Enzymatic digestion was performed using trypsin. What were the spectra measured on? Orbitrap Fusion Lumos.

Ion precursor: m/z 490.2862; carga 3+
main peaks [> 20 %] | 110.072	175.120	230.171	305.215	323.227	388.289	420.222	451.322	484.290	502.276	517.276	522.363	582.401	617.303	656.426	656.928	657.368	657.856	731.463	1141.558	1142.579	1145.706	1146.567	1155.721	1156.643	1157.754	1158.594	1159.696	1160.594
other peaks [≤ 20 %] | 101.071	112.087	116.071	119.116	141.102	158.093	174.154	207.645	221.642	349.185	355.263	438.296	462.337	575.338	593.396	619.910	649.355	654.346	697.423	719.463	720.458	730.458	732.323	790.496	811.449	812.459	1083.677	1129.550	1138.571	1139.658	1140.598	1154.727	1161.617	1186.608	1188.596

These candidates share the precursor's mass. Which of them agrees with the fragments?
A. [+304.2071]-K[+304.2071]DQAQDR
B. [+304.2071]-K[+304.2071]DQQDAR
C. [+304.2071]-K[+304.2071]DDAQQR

Option C. b and y ions matched to peaks: 3 for A, 3 for B and 5 for C.

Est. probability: 98%
Ions assigned: [(502.276, "y4"), (617.303, "y5"), (175.120, "y1"), (305.215, "tag ion"), (484.290, "b3++"), (158.093, "y1-NH3"), (101.071, "Q immonium"), (112.087, "R-NH3 immonium"), (732.323, "y6")]